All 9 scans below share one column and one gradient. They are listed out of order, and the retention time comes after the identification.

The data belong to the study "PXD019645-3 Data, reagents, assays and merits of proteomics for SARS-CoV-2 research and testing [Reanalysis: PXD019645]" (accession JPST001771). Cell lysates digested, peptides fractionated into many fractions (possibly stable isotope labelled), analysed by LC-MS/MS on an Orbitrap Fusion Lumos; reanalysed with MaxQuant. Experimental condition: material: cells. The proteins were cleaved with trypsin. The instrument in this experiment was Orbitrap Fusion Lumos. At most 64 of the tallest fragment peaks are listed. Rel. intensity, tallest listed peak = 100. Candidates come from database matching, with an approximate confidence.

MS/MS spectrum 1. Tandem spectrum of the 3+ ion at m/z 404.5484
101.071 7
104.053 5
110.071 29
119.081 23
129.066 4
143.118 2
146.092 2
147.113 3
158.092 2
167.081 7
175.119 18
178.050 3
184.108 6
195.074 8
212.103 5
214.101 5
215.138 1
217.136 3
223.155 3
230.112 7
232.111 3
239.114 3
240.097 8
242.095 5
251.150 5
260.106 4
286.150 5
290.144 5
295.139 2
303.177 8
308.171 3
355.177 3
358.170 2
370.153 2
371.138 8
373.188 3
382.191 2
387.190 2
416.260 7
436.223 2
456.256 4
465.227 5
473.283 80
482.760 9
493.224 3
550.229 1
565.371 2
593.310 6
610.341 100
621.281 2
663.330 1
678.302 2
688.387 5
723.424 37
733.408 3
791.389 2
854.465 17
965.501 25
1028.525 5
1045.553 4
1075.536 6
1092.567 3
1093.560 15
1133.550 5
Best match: TQQMLHGLQR
Chance of being right: 99%
Fragment annotation:
101.07: imm(Q)
104.05: imm(M)
110.07: imm(H)
158.09: y1-17
175.12: y1
212.10: b2-18
223.16: LH-28 internal
230.11: b2
232.11: QM-28 internal
251.15: LH internal
260.11: QM internal
286.15: y2-17
303.18: y2
308.17: LHG internal
358.17: b3
373.19: QML internal
382.19: MLH internal
416.26: y3
456.26: y4-17
473.28: y4
593.31: y5-17
610.34: y5
723.42: y6
854.47: y7
965.50: y8-17
1093.56: y9-17
tR = 4.8 min

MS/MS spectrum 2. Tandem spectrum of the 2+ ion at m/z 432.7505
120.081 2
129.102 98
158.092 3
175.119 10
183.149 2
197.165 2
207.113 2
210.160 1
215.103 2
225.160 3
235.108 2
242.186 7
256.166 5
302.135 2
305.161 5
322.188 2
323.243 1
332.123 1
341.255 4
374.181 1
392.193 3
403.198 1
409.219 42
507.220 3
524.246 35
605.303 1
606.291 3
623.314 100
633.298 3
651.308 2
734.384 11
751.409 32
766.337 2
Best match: LKVDSFR
Chance of being right: 99%
Fragment annotation:
120.08: imm(F)
158.09: y1-17
175.12: y1
207.11: SF-28 internal
215.10: VD internal
225.16: b2-17
235.11: SF internal
242.19: b2
302.14: VDS internal
305.16: y2-17
322.19: y2
323.24: b3-18
341.26: b3
392.19: y3-17
409.22: y3
507.22: y4-17
524.25: y4
605.30: y5-18
606.29: y5-17
623.31: y5
734.38: y6-17
751.41: y6
tR = 5.3 min

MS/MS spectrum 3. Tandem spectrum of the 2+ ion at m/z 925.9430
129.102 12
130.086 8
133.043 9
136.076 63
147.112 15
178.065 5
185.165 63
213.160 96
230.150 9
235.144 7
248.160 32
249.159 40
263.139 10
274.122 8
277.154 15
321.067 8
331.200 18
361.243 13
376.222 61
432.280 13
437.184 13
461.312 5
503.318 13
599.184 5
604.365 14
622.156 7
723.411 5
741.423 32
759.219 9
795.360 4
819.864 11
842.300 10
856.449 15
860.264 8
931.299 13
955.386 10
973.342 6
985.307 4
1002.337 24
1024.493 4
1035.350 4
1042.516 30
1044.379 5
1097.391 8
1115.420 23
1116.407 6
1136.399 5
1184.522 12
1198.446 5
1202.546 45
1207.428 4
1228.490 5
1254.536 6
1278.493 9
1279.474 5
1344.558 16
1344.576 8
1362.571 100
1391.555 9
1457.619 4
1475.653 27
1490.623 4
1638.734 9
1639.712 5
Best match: IVYIC[Carbamidomethyl]C[Carbamidomethyl]GEDHTAALTK
Chance of being right: 99%
Fragment annotation:
129.10: y1-18
130.09: y1-17
133.04: imm(C(cam))
136.08: imm(Y)
147.11: y1
185.17: a2
213.16: b2
230.15: y2-18
235.14: VY-28 internal
248.16: y2
249.16: YI-28 internal
263.14: VY internal
274.12: IC[Carbamidomethyl] internal
277.15: YI internal
321.07: C[Carbamidomethyl]C[Carbamidomethyl] internal
361.24: y3
376.22: b3
432.28: y4
437.18: YIC[Carbamidomethyl] internal
503.32: y5
604.37: y6
723.41: y7-18
741.42: y7
819.86: y14^2+
856.45: y8
1024.49: y10-18
1042.52: y10
1184.52: y11-18
1202.55: y11
1344.58: y12-18
1362.57: y12
1475.65: y13
1490.62: b13
1638.73: y14
tR = 8.0 min

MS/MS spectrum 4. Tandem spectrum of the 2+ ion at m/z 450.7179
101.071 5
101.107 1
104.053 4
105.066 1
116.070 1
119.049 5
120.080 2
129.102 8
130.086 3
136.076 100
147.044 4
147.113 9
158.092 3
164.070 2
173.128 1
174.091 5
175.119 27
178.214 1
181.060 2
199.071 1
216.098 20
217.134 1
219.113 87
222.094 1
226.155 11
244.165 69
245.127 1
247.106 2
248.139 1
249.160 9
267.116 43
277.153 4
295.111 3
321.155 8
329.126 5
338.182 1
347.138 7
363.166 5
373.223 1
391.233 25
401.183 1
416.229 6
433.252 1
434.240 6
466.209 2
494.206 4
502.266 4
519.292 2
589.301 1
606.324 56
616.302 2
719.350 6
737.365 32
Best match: YMSQFPK
Chance of being right: 99%
Fragment annotation:
101.07: imm(Q)
101.11: imm(K)
104.05: imm(M)
120.08: imm(F)
129.10: y1-18
130.09: y1-17
136.08: imm(Y)
147.11: y1
216.10: SQ internal
217.13: FP-28 internal
226.16: y2-18
244.17: y2
245.13: FP internal
267.12: a2
295.11: b2
329.13: MSQ-18 internal
347.14: MSQ internal
363.17: SQF internal
373.22: y3-18
391.23: y3
494.21: MSQF internal
502.27: y4-17
519.29: y4
589.30: y5-17
606.32: y5
719.35: y6-18
737.37: y6
tR = 6.3 min

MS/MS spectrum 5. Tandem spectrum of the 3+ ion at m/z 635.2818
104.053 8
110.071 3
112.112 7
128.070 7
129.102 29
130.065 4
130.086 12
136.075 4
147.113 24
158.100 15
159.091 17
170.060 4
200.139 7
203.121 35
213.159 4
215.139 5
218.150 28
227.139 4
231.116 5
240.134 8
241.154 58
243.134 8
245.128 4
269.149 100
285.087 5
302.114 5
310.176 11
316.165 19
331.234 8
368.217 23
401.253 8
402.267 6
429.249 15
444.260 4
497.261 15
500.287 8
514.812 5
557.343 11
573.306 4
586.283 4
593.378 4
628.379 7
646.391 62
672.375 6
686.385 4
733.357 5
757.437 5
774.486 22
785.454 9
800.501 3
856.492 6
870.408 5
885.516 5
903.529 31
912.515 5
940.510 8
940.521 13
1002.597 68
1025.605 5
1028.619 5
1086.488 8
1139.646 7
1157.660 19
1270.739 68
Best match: MVWDSQASEHFFEYK
Chance of being right: 99%
Fragment annotation:
104.05: imm(M)
110.07: imm(H)
129.10: y1-18
130.09: y1-17
136.08: imm(Y)
147.11: y1
159.09: imm(W)
203.12: a2
231.12: b2
310.18: y2
586.28: y4
733.36: y5
870.41: y6
1086.49: y8
tR = 11.6 min

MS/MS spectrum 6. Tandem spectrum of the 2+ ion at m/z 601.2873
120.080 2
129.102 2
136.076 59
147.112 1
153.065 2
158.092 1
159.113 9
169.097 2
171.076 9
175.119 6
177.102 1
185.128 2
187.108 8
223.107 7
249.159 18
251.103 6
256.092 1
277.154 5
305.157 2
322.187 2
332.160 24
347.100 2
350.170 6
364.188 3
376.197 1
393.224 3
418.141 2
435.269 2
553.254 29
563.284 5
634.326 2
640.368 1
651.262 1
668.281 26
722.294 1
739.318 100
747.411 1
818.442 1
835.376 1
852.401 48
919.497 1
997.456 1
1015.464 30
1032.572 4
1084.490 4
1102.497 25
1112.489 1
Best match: VSYIADC[Carbamidomethyl]AFR
Chance of being right: 99%
Fragment annotation:
120.08: imm(F)
136.08: imm(Y)
158.09: y1-17
159.11: a2
169.10: b2-18
175.12: y1
185.13: IA internal
187.11: b2
223.11: SY-28 internal
249.16: YI-28 internal
251.10: SY internal
277.15: YI internal
305.16: y2-17
322.19: y2
332.16: b3-18
347.10: ADC[Carbamidomethyl] internal
350.17: b3
364.19: SYI internal
376.20: y3-17
393.22: y3
418.14: ADC[Carbamidomethyl]A internal
553.25: y4
668.28: y5
722.29: y6-17
739.32: y6
835.38: y7-17
852.40: y7
997.46: y8-18
1015.46: y8
1084.49: y9-18
1102.50: y9
tR = 9.3 min

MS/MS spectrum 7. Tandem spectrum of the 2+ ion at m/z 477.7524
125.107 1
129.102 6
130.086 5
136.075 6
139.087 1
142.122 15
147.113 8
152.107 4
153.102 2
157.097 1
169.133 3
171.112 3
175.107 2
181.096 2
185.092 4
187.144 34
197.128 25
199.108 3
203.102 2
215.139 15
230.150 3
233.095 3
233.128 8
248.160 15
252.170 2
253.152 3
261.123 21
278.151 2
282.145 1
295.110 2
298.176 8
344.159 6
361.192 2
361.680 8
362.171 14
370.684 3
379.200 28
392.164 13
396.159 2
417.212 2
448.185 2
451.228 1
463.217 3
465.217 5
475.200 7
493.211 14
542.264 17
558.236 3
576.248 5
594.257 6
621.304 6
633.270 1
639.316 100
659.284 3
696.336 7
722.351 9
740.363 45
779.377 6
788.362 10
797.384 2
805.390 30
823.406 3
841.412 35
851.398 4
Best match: ITTPYMTK
Chance of being right: 99%
Fragment annotation:
129.10: y1-18
130.09: y1-17
136.08: imm(Y)
147.11: y1
171.11: TP-28 internal
175.11: TT-28 internal
181.10: TP-18 internal
185.09: TT-18 internal
187.14: a2
197.13: b2-18
199.11: TP internal
203.10: TT internal
215.14: b2
230.15: y2-18
233.10: MT internal
233.13: PY-28 internal
248.16: y2
261.12: PY internal
295.11: YM internal
298.18: b3-18
361.19: y3-18
361.68: y6-18^2+
362.17: y3-17
370.68: y6^2+
379.20: y3
392.16: PYM internal
396.16: YMT internal
463.22: TTPY internal
493.21: TPYM internal
542.26: y4
621.30: y5-18
639.32: y5
722.35: y6-18
740.36: y6
823.41: y7-18
841.41: y7
tR = 6.6 min

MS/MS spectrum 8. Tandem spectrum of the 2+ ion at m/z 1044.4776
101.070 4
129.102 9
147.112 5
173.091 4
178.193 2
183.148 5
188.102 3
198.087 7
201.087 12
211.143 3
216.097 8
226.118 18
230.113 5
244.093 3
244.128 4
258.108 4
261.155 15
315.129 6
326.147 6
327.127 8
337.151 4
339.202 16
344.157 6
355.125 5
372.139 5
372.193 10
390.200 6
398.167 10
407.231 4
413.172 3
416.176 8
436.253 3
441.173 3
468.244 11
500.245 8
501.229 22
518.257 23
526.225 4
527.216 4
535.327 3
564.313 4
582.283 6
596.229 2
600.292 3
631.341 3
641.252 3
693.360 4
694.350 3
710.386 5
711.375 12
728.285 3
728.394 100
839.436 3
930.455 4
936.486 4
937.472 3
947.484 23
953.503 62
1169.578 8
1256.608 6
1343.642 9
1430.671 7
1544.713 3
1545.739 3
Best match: AENTQNSSSSEPQPIQENK
Chance of being right: 99%
Fragment annotation:
101.07: imm(Q)
129.10: y1-18
147.11: y1
173.09: a2
183.15: PI-28 internal
188.10: NT-28 internal
198.09: NT-18 internal
201.09: b2
211.14: PI internal
216.10: NT internal
226.12: PQ internal
230.11: TQ internal
244.09: EN internal
244.13: y2-17
258.11: QE internal
261.16: y2
315.13: b3
326.15: NTQ-18 internal
339.20: QPI internal
344.16: NTQ internal
390.20: y3
398.17: b4-18
416.18: b4
436.25: PQPI internal
468.24: PIQE internal
500.25: y4-18
501.23: y4-17
518.26: y4
526.23: b5-18
564.31: PQPIQ internal
582.28: PIQEN internal
631.34: y5
641.25: b6-17
693.36: PQPIQE internal
710.39: y6-18
728.29: b7-17
728.39: y6
936.49: y8-17
953.50: y8
1169.58: y10
1256.61: y11
1343.64: y12
1430.67: y13
1544.71: y14
tR = 4.4 min

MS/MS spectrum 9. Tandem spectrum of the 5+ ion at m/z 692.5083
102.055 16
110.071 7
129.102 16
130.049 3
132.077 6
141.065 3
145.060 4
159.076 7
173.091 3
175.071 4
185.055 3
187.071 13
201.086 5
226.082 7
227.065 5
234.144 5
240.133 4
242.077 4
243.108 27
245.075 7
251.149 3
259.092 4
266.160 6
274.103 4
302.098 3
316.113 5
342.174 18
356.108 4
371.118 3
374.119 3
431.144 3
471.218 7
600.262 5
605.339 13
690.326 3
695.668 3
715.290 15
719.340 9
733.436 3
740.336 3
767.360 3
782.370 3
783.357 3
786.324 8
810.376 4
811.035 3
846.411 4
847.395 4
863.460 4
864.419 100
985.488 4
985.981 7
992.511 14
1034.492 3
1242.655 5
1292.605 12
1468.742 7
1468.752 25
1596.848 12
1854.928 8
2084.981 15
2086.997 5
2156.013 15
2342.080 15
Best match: NQVEEDAEDSGEADDEEKPEIHKPGQNSFSK
Chance of being right: 99%
Fragment annotation:
102.06: imm(E)
110.07: imm(H)
129.10: y1-18
145.06: SG internal
159.08: DA-28 internal
173.09: AE-28 internal
187.07: DA internal
201.09: AE internal
226.08: b2-17
227.07: ED-18 internal
234.14: y2
243.11: b2
245.08: ED internal
251.15: IH internal
259.09: EE internal
266.16: HK internal
274.10: SGE internal
302.10: ADD internal
316.11: EDA internal
342.17: b3
356.11: EED-18 internal
374.12: EED internal
471.22: b4
600.26: b5
605.34: PEIHK internal
695.67: y18^3+
715.29: b6
719.34: y19^3+
767.36: y7
786.32: b7
810.38: y22^3+
846.41: y8-18
847.40: y8-17
864.42: y8
985.49: y17^2+
985.98: y17^2+ iso1
992.51: y9
1034.49: y18-17^2+
1242.66: y11
1468.75: y13
1596.85: y14
1854.93: y16
2084.98: y18
2156.01: y19
2342.08: y21
tR = 5.7 min